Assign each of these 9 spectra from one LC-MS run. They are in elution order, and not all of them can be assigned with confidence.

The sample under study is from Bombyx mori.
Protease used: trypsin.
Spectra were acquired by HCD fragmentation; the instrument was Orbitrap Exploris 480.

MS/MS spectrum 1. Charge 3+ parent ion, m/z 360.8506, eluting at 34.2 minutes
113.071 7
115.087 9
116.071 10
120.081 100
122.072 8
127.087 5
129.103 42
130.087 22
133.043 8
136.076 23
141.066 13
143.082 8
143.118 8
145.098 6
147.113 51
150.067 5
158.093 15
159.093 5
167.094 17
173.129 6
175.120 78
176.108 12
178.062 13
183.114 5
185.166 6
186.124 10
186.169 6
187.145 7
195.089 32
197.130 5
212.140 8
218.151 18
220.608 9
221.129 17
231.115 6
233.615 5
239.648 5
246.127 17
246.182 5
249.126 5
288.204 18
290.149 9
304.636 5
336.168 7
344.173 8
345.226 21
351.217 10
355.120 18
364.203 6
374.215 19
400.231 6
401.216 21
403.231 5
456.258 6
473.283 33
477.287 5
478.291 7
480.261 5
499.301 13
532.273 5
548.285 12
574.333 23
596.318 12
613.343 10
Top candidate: GHC[+57.0215]LNAT[-18.0106]GLR
Estimated probability: 85%
Competing matches: other (15%)
Interpreted peaks:
113.071 7 ?
115.087 9 ?
116.071 10 ?
120.081 100 ?
122.072 8 ?
127.087 5 ?
129.103 42 ?
130.087 22 ?
133.043 8 immonium C(cam)
136.076 23 ?
141.066 13 ?
143.082 8 ?
143.118 8 ?
145.098 6 ?
147.113 51 ?
150.067 5 ?
158.093 15 y1-NH3
159.093 5 ?
167.094 17 a2
173.129 6 ?
175.120 78 y1
176.108 12 ?
178.062 13 b3 2+
183.114 5 ?
185.166 6 ?
186.124 10 ?
186.169 6 ?
187.145 7 ?
195.089 32 b2
197.130 5 ?
212.140 8 ?
218.151 18 ?
220.608 9 ?
221.129 17 ?
231.115 6 ?
233.615 5 ?
239.648 5 ?
246.127 17 ?
246.182 5 ?
249.126 5 ?
288.204 18 y2
290.149 9 ?
304.636 5 ?
336.168 7 ?
344.173 8 ?
345.226 21 y3
351.217 10 ?
355.120 18 b3
364.203 6 ?
374.215 19 ?
400.231 6 ?
401.216 21 ?
403.231 5 ?
456.258 6 ?
473.283 33 ?
477.287 5 ?
478.291 7 ?
480.261 5 ?
499.301 13 y5
532.273 5 ?
548.285 12 ?
574.333 23 ?
596.318 12 y6-NH3
613.343 10 y6

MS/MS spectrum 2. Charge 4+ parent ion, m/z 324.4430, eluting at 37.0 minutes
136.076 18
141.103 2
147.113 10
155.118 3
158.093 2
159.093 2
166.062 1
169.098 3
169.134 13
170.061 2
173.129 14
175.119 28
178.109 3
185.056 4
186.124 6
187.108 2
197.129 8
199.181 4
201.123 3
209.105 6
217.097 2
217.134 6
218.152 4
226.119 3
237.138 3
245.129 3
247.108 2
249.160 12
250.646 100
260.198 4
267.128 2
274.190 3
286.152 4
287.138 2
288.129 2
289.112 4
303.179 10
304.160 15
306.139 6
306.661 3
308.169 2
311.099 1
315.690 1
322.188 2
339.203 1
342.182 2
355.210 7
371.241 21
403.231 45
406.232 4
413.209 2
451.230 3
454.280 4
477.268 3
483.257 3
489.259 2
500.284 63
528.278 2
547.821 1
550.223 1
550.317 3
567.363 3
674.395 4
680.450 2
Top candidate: TVDNK[+57.0215]LLVHAK
Estimated probability: 30%
Competing matches: [+57.0215]-TVDNKLLVHAK (5%); other (65%)
Interpreted peaks under the best match:
136.076 18 ?
141.103 2 ?
147.113 10 y1
155.118 3 ?
158.093 2 ?
159.093 2 ?
166.062 1 ?
169.098 3 ?
169.134 13 ?
170.061 2 ?
173.129 14 a2
175.119 28 ?
178.109 3 y3 2+
185.056 4 ?
186.124 6 ?
187.108 2 ?
197.129 8 ?
199.181 4 ?
201.123 3 b2
209.105 6 ?
217.097 2 ?
217.134 6 ?
218.152 4 y2
226.119 3 ?
237.138 3 ?
245.129 3 ?
247.108 2 ?
249.160 12 ?
250.646 100 ?
260.198 4 ?
267.128 2 ?
274.190 3 ?
286.152 4 ?
287.138 2 ?
288.129 2 ?
289.112 4 ?
303.179 10 ?
304.160 15 ?
306.139 6 ?
306.661 3 ?
308.169 2 ?
311.099 1 ?
315.690 1 ?
322.188 2 ?
339.203 1 ?
342.182 2 ?
355.210 7 y3
371.241 21 ?
403.231 45 ?
406.232 4 ?
413.209 2 ?
451.230 3 ?
454.280 4 y4
477.268 3 ?
483.257 3 ?
489.259 2 ?
500.284 63 ?
528.278 2 ?
547.821 1 y9 2+
550.223 1 ?
550.317 3 ?
567.363 3 y5
674.395 4 ?
680.450 2 y6

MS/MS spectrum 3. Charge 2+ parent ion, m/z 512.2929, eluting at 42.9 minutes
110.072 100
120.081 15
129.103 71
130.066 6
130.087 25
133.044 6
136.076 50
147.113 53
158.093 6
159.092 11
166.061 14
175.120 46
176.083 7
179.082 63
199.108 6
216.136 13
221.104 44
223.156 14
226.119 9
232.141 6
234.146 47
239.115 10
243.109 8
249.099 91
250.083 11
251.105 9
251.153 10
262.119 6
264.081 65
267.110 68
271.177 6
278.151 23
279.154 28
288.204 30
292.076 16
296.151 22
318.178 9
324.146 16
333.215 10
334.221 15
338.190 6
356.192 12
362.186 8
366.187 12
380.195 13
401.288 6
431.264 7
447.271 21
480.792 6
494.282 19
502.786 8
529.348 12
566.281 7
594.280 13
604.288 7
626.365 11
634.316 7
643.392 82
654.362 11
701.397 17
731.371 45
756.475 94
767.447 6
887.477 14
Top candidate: EHINQILR picked at isotope +1
Estimated probability: 99%
Interpreted peaks:
110.072 100 immonium H
120.081 15 ?
129.103 71 ?
130.066 6 ?
130.087 25 ?
133.044 6 ?
136.076 50 ?
147.113 53 ?
158.093 6 y1-NH3
159.092 11 ?
166.061 14 ?
175.120 46 y1
176.083 7 ?
179.082 63 ?
199.108 6 ?
216.136 13 ?
221.104 44 ?
223.156 14 internal-HI-CO
226.119 9 ?
232.141 6 ?
234.146 47 ?
239.115 10 a2
243.109 8 internal-NQ
249.099 91 b2-H2O
250.083 11 ?
251.105 9 ?
251.153 10 internal-HI
262.119 6 ?
264.081 65 ?
267.110 68 b2
271.177 6 y2-NH3
278.151 23 ?
279.154 28 ?
288.204 30 y2
292.076 16 ?
296.151 22 ?
318.178 9 ?
324.146 16 ?
333.215 10 ?
334.221 15 ?
338.190 6 ?
356.192 12 internal-INQ
362.186 8 b3-H2O
366.187 12 ?
380.195 13 b3
401.288 6 y3
431.264 7 ?
447.271 21 y7 2+
480.792 6 ?
494.282 19 ?
502.786 8 precursor-H2O 2+
529.348 12 y4
566.281 7 ?
594.280 13 ?
604.288 7 b5-H2O
626.365 11 y5-NH3
634.316 7 ?
643.392 82 y5
654.362 11 ?
701.397 17 ?
731.371 45 ?
756.475 94 y6
767.447 6 ?
887.477 14 ?

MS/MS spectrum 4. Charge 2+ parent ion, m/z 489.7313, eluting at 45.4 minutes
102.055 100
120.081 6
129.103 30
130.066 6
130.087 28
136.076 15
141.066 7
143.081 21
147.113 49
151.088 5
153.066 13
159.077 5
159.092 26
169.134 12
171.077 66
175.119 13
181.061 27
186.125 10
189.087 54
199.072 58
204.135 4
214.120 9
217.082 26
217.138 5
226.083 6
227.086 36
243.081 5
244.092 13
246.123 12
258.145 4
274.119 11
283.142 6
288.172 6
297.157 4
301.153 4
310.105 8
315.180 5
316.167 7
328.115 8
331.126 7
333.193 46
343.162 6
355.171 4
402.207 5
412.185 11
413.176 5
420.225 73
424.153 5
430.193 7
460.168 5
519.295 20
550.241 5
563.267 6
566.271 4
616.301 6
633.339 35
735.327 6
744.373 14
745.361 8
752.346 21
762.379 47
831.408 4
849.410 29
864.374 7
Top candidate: [+42.0106]-SSENVSWK
Estimated probability: 90%
Interpreted peaks:
102.055 100 a1
120.081 6 ?
129.103 30 y1-H2O
130.066 6 ?
130.087 28 y1-NH3
136.076 15 ?
141.066 7 ?
143.081 21 ?
147.113 49 y1
151.088 5 ?
153.066 13 ?
159.077 5 ?
159.092 26 immonium W
169.134 12 ?
171.077 66 ?
175.119 13 ?
181.061 27 ?
186.125 10 internal-NV-CO
189.087 54 a2
199.072 58 b2-H2O
204.135 4 ?
214.120 9 internal-NV
217.082 26 b2
217.138 5 ?
226.083 6 internal-EN-H2O
227.086 36 ?
243.081 5 ?
244.092 13 internal-EN
246.123 12 internal-SW-CO
258.145 4 ?
274.119 11 internal-SW
283.142 6 internal-NVS-H2O
288.172 6 ?
297.157 4 ?
301.153 4 internal-NVS
310.105 8 ?
315.180 5 y2-H2O
316.167 7 y2-NH3
328.115 8 b3-H2O
331.126 7 internal-SEN
333.193 46 y2
343.162 6 internal-ENV
355.171 4 ?
402.207 5 ?
412.185 11 ?
413.176 5 ?
420.225 73 y3
424.153 5 ?
430.193 7 internal-SENV
460.168 5 b4
519.295 20 y4
550.241 5 ?
563.267 6 ?
566.271 4 ?
616.301 6 ?
633.339 35 y5
735.327 6 ?
744.373 14 y6-H2O
745.361 8 ?
752.346 21 ?
762.379 47 y6
831.408 4 y7-H2O
849.410 29 y7
864.374 7 ?

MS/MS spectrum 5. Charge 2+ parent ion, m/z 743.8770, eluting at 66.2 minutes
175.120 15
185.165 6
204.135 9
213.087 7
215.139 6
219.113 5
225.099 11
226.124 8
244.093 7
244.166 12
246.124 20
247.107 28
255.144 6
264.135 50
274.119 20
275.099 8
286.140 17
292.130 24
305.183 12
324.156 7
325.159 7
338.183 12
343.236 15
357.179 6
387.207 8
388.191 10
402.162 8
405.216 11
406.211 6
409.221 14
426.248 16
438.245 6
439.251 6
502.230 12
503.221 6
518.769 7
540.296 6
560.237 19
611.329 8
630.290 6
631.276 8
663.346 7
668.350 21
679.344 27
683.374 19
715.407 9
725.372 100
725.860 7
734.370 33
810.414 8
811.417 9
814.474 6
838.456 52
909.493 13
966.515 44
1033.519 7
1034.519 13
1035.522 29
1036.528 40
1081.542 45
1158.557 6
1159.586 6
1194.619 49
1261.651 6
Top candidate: QYLDGALGGGGAPGPR picked at isotope +1
Estimated probability: 99%
Interpreted peaks:
175.120 15 y1
185.165 6 ?
204.135 9 ?
213.087 7 ?
215.139 6 ?
219.113 5 ?
225.099 11 ?
226.124 8 ?
244.093 7 internal-DGA
244.166 12 ?
246.124 20 ?
247.107 28 ?
255.144 6 y2-NH3
264.135 50 a2
274.119 20 b2-H2O
275.099 8 ?
286.140 17 internal-LDG
292.130 24 b2
305.183 12 ?
324.156 7 ?
325.159 7 ?
338.183 12 ?
343.236 15 ?
357.179 6 internal-LDGA
387.207 8 b3-H2O
388.191 10 b3-NH3
402.162 8 ?
405.216 11 b3
406.211 6 ?
409.221 14 y4-NH3
426.248 16 y4
438.245 6 ?
439.251 6 ?
502.230 12 b4-H2O
503.221 6 b4-NH3
518.769 7 ?
540.296 6 ?
560.237 19 b5-NH3
611.329 8 y7
630.290 6 b6-H2O
631.276 8 b6-NH3
663.346 7 ?
668.350 21 y8
679.344 27 y15 2+
683.374 19 ?
715.407 9 ?
725.372 100 y9
725.860 7 ?
734.370 33 precursor-H2O 2+
810.414 8 ?
811.417 9 ?
814.474 6 ?
838.456 52 y10
909.493 13 y11
966.515 44 y12
1033.519 7 ?
1034.519 13 ?
1035.522 29 ?
1036.528 40 ?
1081.542 45 y13
1158.557 6 ?
1159.586 6 ?
1194.619 49 y14
1261.651 6 ?

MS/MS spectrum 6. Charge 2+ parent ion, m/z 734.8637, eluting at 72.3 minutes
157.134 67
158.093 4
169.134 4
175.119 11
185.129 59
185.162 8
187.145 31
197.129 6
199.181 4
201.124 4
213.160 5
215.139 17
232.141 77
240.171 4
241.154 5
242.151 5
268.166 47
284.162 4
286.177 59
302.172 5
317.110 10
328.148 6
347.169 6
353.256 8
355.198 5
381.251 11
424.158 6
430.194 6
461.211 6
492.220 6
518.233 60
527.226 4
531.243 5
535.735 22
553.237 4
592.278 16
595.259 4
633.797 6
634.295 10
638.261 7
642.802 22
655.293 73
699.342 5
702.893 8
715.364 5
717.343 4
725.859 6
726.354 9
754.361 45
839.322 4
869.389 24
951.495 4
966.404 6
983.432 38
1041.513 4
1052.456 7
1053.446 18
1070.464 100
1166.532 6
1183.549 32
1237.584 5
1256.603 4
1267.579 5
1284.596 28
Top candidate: ALTLSNDVHGNDGR
Estimated probability: 99%
Interpreted peaks:
157.134 67 a2
158.093 4 y1-NH3
169.134 4 ?
175.119 11 y1
185.129 59 b2
185.162 8 ?
187.145 31 internal-LT-CO
197.129 6 internal-LT-H2O
199.181 4 ?
201.124 4 internal-LS
213.160 5 ?
215.139 17 internal-LT
232.141 77 y2
240.171 4 ?
241.154 5 ?
242.151 5 ?
268.166 47 b3-H2O
284.162 4 internal-TLS-H2O
286.177 59 b3
302.172 5 internal-TLS
317.110 10 internal-SND
328.148 6 ?
347.169 6 y3
353.256 8 ?
355.198 5 ?
381.251 11 b4-H2O
424.158 6 internal-HGND
430.194 6 internal-LSND
461.211 6 y4
492.220 6 y9 2+
518.233 60 y5
527.226 4 y10-NH3 2+
531.243 5 ?
535.735 22 y10 2+
553.237 4 ?
592.278 16 y11 2+
595.259 4 ?
633.797 6 y12-H2O 2+
634.295 10 y12-NH3 2+
638.261 7 y6-NH3
642.802 22 y12 2+
655.293 73 y6
699.342 5 y13 2+
702.893 8 ?
715.364 5 b7
717.343 4 ?
725.859 6 precursor-H2O 2+
726.354 9 precursor-NH3 2+
754.361 45 y7
839.322 4 ?
869.389 24 y8
951.495 4 b9
966.404 6 y9-NH3
983.432 38 y9
1041.513 4 ?
1052.456 7 y10-H2O
1053.446 18 y10-NH3
1070.464 100 y10
1166.532 6 y11-NH3
1183.549 32 y11
1237.584 5 b12
1256.603 4 ?
1267.579 5 y12-NH3
1284.596 28 y12

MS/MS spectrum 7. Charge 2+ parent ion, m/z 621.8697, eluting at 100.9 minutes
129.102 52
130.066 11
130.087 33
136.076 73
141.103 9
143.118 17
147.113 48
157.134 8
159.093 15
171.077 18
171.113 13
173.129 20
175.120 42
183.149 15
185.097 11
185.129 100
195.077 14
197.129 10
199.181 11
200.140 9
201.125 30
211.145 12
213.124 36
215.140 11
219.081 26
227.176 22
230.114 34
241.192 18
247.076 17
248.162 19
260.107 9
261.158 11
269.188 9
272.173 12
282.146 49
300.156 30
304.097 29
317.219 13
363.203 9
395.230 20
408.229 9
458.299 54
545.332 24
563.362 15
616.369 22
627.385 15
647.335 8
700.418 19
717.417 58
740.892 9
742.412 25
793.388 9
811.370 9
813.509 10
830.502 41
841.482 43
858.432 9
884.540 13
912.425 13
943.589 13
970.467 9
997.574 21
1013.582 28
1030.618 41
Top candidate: [+42.0106]-AVSLLTASPLTK
Estimated probability: 80%
Competing matches: other (20%)
Interpreted peaks:
129.102 52 y1-H2O
130.066 11 ?
130.087 33 y1-NH3
136.076 73 ?
141.103 9 ?
143.118 17 ?
147.113 48 y1
157.134 8 ?
159.093 15 ?
171.077 18 ?
171.113 13 ?
173.129 20 internal-SL-CO
175.120 42 ?
183.149 15 internal-PL-CO
185.097 11 ?
185.129 100 a2
195.077 14 ?
197.129 10 internal-LT-H2O
199.181 11 internal-LL-CO
200.140 9 ?
201.125 30 internal-SL
211.145 12 internal-PL
213.124 36 b2
215.140 11 internal-LT
219.081 26 ?
227.176 22 internal-LL
230.114 34 ?
241.192 18 ?
247.076 17 ?
248.162 19 y2
260.107 9 ?
261.158 11 ?
269.188 9 ?
272.173 12 ?
282.146 49 b3-H2O
300.156 30 b3
304.097 29 ?
317.219 13 ?
363.203 9 ?
395.230 20 b4-H2O
408.229 9 ?
458.299 54 y4
545.332 24 y5
563.362 15 ?
616.369 22 y6
627.385 15 ?
647.335 8 ?
700.418 19 ?
717.417 58 y7
740.892 9 ?
742.412 25 ?
793.388 9 ?
811.370 9 ?
813.509 10 ?
830.502 41 y8
841.482 43 ?
858.432 9 ?
884.540 13 ?
912.425 13 ?
943.589 13 y9
970.467 9 ?
997.574 21 ?
1013.582 28 ?
1030.618 41 y10

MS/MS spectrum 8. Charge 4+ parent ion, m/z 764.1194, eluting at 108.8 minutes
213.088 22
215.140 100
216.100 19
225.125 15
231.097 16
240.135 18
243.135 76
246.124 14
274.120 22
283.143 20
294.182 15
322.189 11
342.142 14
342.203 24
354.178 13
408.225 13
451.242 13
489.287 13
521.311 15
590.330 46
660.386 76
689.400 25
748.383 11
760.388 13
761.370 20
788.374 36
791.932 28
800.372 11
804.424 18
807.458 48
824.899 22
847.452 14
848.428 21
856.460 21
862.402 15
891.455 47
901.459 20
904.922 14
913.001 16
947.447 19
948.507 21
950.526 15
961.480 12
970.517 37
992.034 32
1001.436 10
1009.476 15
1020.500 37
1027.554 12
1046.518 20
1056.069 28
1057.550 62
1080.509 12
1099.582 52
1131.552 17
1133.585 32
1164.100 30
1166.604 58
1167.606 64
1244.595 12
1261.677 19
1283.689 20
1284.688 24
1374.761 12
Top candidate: FAFHDGLITEIC[+57.0215]PDEKEEDWVLNFK picked at isotope +1
Estimated probability: 90%
Interpreted peaks:
213.088 22 ?
215.140 100 ?
216.100 19 ?
225.125 15 ?
231.097 16 ?
240.135 18 ?
243.135 76 ?
246.124 14 ?
274.120 22 ?
283.143 20 ?
294.182 15 y2
322.189 11 ?
342.142 14 ?
342.203 24 ?
354.178 13 ?
408.225 13 y3
451.242 13 ?
489.287 13 ?
521.311 15 y4
590.330 46 ?
660.386 76 ?
689.400 25 ?
748.383 11 ?
760.388 13 ?
761.370 20 ?
788.374 36 b7
791.932 28 ?
800.372 11 ?
804.424 18 ?
807.458 48 ?
824.899 22 y13 2+
847.452 14 ?
848.428 21 ?
856.460 21 ?
862.402 15 ?
891.455 47 ?
901.459 20 b8
904.922 14 y14 2+
913.001 16 ?
947.447 19 ?
948.507 21 ?
950.526 15 ?
961.480 12 ?
970.517 37 ?
992.034 32 ?
1001.436 10 ?
1009.476 15 ?
1020.500 37 ?
1027.554 12 ?
1046.518 20 ?
1056.069 28 ?
1057.550 62 ?
1080.509 12 ?
1099.582 52 ?
1131.552 17 b10
1133.585 32 ?
1164.100 30 ?
1166.604 58 ?
1167.606 64 ?
1244.595 12 ?
1261.677 19 ?
1283.689 20 ?
1284.688 24 ?
1374.761 12 ?

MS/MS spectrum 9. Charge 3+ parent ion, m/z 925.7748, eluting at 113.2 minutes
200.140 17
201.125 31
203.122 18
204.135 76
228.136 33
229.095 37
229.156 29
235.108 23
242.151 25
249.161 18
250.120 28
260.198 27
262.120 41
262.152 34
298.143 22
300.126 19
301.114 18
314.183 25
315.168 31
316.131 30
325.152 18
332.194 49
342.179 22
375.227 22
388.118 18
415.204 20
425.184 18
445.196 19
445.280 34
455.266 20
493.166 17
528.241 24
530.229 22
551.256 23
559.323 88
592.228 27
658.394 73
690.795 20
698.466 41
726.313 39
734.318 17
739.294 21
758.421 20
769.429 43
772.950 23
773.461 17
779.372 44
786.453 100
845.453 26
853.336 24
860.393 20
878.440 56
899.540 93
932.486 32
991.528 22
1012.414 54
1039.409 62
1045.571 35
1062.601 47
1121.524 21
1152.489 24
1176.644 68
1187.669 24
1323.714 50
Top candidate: VSEEM[+15.9949]FNADINNAFNYIQVNLQGK picked at isotope +1
Estimated probability: 98%
Interpreted peaks:
200.140 17 internal-IN-CO
201.125 31 ?
203.122 18 ?
204.135 76 y2
228.136 33 internal-IN
229.095 37 internal-NN
229.156 29 ?
235.108 23 ?
242.151 25 internal-IQ
249.161 18 ?
250.120 28 ?
260.198 27 ?
262.120 41 internal-FN
262.152 34 ?
298.143 22 b3-H2O
300.126 19 ?
301.114 18 internal-NAD
314.183 25 y3-H2O
315.168 31 y3-NH3
316.131 30 ?
325.152 18 ?
332.194 49 y3
342.179 22 internal-INN
375.227 22 ?
388.118 18 ?
415.204 20 ?
425.184 18 internal-FNY
445.196 19 b4
445.280 34 y4
455.266 20 internal-IQVN
493.166 17 internal-SEEM[+15.9949]
528.241 24 ?
530.229 22 ?
551.256 23 ?
559.323 88 y5
592.228 27 b5
658.394 73 y6
690.795 20 ?
698.466 41 ?
726.313 39 ?
734.318 17 ?
739.294 21 b6
758.421 20 ?
769.429 43 y7-NH3
772.950 23 ?
773.461 17 ?
779.372 44 ?
786.453 100 y7
845.453 26 ?
853.336 24 b7
860.393 20 ?
878.440 56 ?
899.540 93 y8
932.486 32 ?
991.528 22 ?
1012.414 54 ?
1039.409 62 b9
1045.571 35 y9-NH3
1062.601 47 y9
1121.524 21 ?
1152.489 24 b10
1176.644 68 y10
1187.669 24 ?
1323.714 50 y11